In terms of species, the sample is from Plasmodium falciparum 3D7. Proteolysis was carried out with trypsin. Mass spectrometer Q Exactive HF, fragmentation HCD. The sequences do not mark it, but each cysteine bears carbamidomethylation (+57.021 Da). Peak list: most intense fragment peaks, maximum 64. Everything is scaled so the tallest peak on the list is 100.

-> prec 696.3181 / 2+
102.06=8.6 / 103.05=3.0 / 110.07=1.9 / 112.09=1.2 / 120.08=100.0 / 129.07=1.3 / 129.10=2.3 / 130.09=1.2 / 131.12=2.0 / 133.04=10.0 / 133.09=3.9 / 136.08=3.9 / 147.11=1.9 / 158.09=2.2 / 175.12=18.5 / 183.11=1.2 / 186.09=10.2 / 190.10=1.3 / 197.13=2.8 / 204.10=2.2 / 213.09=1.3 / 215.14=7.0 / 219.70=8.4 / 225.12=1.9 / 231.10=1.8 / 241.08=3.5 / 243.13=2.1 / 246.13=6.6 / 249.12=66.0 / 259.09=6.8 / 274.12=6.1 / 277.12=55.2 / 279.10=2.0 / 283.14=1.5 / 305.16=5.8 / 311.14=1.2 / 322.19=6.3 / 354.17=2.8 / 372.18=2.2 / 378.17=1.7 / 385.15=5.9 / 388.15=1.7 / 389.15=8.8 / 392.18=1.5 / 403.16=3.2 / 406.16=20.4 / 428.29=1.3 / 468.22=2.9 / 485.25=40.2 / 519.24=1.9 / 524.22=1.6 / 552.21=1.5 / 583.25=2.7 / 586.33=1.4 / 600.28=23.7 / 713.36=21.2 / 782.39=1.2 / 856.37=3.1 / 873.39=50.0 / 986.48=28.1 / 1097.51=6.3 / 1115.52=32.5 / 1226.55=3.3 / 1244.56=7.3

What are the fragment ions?
102.06 is imm. E | 112.09 is imm. R-NH3 | 120.08 is imm. F | 133.04 is imm. C(cam) | 136.08 is imm. Y | 158.09 is y1-NH3 | 175.12 is y1 | 215.14 is internal-EL-CO | 225.12 is internal-EL-H2O | 231.10 is internal-EE-CO | 241.08 is internal-EE-H2O | 243.13 is internal-EL | 246.13 is internal-LC-CO | 249.12 is a2 | 259.09 is internal-EE | 274.12 is internal-LC | 277.12 is b2 | 279.10 is internal-DY | 283.14 is internal-YF-CO | 305.16 is y2-NH3 | 311.14 is internal-YF | 322.19 is y2 | 354.17 is internal-EEL-H2O | 372.18 is internal-EEL | 378.17 is a3 | 385.15 is internal-ELC-H2O | 388.15 is b3-H2O | 389.15 is internal-CID | 392.18 is internal-IDY | 403.16 is internal-ELC | 406.16 is b3 | 468.22 is y3-NH3 | 485.25 is y3 | 519.24 is b4 | 552.21 is internal-CIDY | 583.25 is y4-NH3 | 600.28 is y4 | 713.36 is y5 | 856.37 is y6-NH3 | 873.39 is y6 | 986.48 is y7 | 1097.51 is y8-H2O | 1115.52 is y8 | 1226.55 is y9-H2O | 1244.56 is y9

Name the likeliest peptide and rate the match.
1) FEELCIDYFR - 0.99

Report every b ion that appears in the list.
b2, b3 and b4.

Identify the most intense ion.
m/z 120.08: imm. F, the immonium ion of phenylalanine.

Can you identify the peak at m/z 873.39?
The signal at m/z 873.39 corresponds to y6, namely the last 6 residues (CIDYFR), charge 1+.